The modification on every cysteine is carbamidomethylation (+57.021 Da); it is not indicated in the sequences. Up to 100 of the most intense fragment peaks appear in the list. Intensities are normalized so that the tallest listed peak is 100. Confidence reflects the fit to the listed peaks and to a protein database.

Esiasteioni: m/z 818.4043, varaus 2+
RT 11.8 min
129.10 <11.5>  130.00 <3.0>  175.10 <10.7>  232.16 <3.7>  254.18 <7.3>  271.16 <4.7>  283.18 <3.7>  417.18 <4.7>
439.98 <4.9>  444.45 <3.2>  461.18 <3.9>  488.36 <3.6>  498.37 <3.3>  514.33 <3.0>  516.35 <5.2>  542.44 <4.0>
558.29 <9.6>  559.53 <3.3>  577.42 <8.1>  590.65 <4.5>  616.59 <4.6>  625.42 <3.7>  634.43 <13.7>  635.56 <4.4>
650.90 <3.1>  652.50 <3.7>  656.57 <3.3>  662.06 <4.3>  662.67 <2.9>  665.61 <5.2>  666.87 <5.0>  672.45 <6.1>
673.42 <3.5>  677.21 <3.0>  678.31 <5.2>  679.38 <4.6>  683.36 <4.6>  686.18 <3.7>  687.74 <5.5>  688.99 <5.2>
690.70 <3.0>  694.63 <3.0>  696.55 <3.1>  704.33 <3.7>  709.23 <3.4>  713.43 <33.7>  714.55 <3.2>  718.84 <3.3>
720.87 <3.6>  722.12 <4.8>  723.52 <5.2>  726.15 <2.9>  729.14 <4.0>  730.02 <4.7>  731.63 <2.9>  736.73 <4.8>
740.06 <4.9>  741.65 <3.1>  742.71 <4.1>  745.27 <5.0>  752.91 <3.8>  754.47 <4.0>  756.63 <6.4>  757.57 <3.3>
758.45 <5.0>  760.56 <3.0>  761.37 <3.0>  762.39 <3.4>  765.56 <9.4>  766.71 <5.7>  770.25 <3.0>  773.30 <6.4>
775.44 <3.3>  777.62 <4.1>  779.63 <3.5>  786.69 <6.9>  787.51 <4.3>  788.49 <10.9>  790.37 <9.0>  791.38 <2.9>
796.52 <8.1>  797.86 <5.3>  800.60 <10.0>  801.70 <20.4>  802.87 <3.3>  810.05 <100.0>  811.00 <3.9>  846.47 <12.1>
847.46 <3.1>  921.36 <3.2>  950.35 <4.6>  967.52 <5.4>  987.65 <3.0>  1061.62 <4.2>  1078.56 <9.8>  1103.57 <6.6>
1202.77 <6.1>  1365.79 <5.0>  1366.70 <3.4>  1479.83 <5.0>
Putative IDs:
1. NRYVQECKPGQTR, probability 99%
Molecular formula: C67H110N24O22S | Precursor error: -0.4 ppm | Explained intensity: 16% | Bonds covered: 5 of 12 | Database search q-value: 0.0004 | Protein match: UPAR/Ly6 domain-containing protein (A0A913X4Q8) | Measured neutral mass: 1634.794 Da | Order taken from the database: N1-R2, Y3-V4, Q5-E6, C7-K8, P9-T12
Interpreted peaks: 175.10 (y_1); 254.18 (b_2-17); 271.16 (b_2); 417.18 (b_3-17); 516.35 (b_4-17); 558.29 (y_5); 762.39 (a_6); 773.30 (b_6-17); 790.37 (b_6); 791.38 (b_6 M+1); 846.47 (y_7); 847.46 (y_7 M+1); 1078.56 (b_8); 1103.57 (y_9); 1365.79 (y_11); 1366.70 (y_11 M+1)

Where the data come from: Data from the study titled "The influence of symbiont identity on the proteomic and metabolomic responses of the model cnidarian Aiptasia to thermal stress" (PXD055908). Material from Exaiptasia diaphana was analysed. The study asks how the identity of the dinoflagellate symbiont (native Breviolum minutum versus non-native Symbiodinium microadriaticum or Durusdinium trenchii) shapes the host proteome and metabolome response of the anemone Aiptasia to heat stress. Inoculated anemones were kept at control temperature or ramped to 32 °C, with 5 replicate jars per symbiont and temperature, and the host fraction was analysed. The sample: material: host tissue fraction (symbionts removed). enzyme=trypsin. Instrument = Orbitrap Fusion Lumos; fragmentation = HCD. Fragment tolerance: 0.5 m/z.